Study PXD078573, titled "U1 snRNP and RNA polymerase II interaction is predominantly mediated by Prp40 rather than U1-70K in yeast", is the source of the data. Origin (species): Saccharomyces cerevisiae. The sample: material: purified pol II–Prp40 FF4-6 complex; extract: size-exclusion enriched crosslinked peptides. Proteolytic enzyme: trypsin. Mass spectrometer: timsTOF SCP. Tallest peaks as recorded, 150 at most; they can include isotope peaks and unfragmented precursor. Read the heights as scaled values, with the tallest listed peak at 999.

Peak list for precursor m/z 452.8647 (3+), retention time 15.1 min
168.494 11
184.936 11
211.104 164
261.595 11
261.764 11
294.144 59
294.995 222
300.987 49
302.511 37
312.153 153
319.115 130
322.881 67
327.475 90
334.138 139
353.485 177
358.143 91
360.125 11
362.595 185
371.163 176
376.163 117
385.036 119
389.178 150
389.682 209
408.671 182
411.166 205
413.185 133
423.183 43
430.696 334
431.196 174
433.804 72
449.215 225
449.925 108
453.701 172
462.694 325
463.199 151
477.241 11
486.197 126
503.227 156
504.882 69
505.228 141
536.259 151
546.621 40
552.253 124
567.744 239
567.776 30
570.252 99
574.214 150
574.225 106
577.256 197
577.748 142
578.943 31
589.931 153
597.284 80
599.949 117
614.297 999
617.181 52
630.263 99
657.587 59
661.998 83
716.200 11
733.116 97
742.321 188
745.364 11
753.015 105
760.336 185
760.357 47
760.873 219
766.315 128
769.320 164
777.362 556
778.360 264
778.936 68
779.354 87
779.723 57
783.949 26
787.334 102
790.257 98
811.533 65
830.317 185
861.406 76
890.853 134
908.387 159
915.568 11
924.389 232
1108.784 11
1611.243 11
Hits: no peptide assigned